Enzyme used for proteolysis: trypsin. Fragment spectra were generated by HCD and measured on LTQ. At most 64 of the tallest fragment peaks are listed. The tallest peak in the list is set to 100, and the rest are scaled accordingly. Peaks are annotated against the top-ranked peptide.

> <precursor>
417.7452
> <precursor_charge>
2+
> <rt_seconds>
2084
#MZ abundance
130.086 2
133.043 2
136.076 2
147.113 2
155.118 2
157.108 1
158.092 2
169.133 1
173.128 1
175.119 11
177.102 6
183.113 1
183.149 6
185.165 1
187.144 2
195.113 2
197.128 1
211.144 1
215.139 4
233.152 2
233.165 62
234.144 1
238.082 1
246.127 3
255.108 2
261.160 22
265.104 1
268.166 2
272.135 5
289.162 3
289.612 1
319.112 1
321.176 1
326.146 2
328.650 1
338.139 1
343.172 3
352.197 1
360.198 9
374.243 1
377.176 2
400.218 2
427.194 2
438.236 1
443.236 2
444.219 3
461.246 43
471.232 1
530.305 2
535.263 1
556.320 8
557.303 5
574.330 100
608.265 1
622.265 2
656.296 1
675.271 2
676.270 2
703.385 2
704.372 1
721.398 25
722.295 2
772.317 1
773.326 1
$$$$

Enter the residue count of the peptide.
Residues: 7.

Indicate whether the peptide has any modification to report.
No modification to report.

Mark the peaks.
y1 +R = 175.119; y2 +N = 289.162; y3 +A = 360.198; y4 +T = 461.246; y5 +L = 574.330; y6 +F = 721.398; b2 +LF = 261.160; b3 +L = 374.243; y1-H2O = 157.108; y1-NH3 = 158.092; y2-NH3 = 272.135; y3-NH3 = 343.172; y4-H2O = 443.236; y4-NH3 = 444.219; y5-H2O = 556.320; y5-NH3 = 557.303; y6-H2O = 703.385; y6-NH3 = 704.372; y6-H2O^2+ = 352.197; a2 = 233.165; internal LT-CO = 187.144; internal LT-H2O = 197.128; internal LT = 215.139; internal LTAN = 400.218

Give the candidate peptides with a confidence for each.
LFLTANR
Confidence: 0.99